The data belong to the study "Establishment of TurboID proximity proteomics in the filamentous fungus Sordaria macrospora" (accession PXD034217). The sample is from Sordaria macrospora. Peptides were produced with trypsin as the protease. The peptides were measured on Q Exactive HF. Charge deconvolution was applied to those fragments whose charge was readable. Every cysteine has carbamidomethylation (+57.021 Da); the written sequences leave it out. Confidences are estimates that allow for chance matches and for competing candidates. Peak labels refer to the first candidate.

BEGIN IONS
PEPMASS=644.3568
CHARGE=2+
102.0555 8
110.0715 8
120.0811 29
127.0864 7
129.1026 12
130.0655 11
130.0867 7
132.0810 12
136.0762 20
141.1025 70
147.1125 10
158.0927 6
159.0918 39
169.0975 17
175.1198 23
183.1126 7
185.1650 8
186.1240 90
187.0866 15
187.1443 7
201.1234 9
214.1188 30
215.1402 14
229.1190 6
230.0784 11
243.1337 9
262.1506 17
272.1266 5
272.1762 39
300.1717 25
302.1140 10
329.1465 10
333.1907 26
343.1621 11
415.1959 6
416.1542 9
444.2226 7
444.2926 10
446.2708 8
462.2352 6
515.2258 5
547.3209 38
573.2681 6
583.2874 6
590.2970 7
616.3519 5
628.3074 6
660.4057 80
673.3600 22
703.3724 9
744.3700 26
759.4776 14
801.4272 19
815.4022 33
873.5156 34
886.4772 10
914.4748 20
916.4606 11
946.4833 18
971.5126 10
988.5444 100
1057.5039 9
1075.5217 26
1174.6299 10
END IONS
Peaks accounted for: y1 175.1198; y2 262.1506; y3 333.1907; y4 446.2708; y5 547.3209; y6 660.4057; y7 759.4776; y8 873.5156; y9 988.5444; y10 1174.6299; b2 300.1717; b3 415.1959; b5 628.3074; y1-NH3 158.0927; y9-NH3 971.5126; a2 272.1762; NV-CO internal 186.1240; IT-CO internal 187.1443; NV internal 214.1188; IT internal 215.1402; DN internal 230.0784; WD internal 302.1140; DNV internal 329.1465; WDN internal 416.1542; WDNV internal 515.2258; immonium W 159.0918
What it could be:
1. IWDNVITLASR: confident
Chemical formula: C58H94N16O17
Theoretical neutral mass: 1286.6983 Da
Intensity explained: 56%
Backbone bonds with an ion: 10 of 10
From protein: TPR repeat-containing protein (SMACR_07281, A0A8S8ZLY3)
Location: 803-813
Measured neutral mass: 1286.699 Da
Order taken from the database: none